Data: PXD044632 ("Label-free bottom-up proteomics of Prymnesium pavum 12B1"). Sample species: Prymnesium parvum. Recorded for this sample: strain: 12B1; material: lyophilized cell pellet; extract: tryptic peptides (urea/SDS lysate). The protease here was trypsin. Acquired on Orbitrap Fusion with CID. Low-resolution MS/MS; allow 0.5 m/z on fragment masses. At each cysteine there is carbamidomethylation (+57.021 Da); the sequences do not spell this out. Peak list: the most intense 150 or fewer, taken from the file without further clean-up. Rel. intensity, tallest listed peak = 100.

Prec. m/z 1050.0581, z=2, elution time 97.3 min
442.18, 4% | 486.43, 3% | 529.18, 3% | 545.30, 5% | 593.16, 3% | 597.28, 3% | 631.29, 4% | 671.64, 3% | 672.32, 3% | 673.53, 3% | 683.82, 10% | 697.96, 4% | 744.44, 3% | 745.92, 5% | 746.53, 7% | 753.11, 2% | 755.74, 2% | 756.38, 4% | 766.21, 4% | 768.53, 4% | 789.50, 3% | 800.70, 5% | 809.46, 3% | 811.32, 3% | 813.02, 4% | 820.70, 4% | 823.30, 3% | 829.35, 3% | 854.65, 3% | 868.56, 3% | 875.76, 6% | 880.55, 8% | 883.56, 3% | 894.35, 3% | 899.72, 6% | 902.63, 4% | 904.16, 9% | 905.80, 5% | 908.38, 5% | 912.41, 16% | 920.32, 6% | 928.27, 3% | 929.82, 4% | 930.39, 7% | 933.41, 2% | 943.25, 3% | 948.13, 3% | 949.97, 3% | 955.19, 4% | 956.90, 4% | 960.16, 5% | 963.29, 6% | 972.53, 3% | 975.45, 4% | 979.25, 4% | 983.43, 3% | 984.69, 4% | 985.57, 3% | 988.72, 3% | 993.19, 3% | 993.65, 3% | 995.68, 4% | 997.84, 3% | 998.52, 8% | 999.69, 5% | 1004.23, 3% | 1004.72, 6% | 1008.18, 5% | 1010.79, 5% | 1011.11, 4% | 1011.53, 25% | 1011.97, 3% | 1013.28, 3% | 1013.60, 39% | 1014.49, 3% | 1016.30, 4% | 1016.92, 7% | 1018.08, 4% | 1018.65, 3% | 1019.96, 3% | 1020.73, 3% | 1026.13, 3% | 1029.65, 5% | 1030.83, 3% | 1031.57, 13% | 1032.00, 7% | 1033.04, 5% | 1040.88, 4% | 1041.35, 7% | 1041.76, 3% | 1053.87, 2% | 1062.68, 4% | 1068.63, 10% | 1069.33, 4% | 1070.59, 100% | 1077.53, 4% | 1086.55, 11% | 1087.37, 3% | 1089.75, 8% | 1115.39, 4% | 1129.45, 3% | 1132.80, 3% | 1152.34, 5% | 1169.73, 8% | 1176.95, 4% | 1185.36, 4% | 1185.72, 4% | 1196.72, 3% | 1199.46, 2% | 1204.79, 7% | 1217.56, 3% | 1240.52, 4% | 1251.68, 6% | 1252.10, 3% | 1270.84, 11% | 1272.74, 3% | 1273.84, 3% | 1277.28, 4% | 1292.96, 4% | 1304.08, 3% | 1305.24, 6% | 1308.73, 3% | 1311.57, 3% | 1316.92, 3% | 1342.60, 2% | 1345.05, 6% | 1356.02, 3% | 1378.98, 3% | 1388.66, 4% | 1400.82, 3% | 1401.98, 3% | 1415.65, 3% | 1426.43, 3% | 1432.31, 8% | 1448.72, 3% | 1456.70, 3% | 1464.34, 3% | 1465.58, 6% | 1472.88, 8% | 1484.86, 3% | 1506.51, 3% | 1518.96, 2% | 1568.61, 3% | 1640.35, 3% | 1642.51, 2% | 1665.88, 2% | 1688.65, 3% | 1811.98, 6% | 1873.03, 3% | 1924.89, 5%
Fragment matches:
y4 545.30
y5 +Q 673.53
y6 +A 744.44
y9 +PTA 1013.60
y10 +G 1070.59
y11 +V 1169.73
y12 +T 1270.84
y14 +AM 1472.88
b10 1029.65
b11 +G 1086.55
b18 1811.98
b9-H2O 912.41
b10-H2O 1011.53
b11-H2O 1068.63
b17-H2O 1665.88
a5 486.43
a9 902.63
y9 isotope 1014.49
b10 isotope 1030.83
b11 isotope 1087.37
Possible identities:
- VATEIIAMTVGPTAAQEQLR | 99%
PTMs: none | Molecular formula: C90H155N25O30S | Error: -3.6 ppm | Intensity explained: 34% | Backbone bonds with an ion: 9 of 19 | Source protein: Electron transfer flavoprotein subunit beta (AB1Y20_001528, A0AB34K805) | Residues: 72-91 | Stretches of unproven order: V1-I6, A7-M8, P12-A14, E17-Q18, L19-R20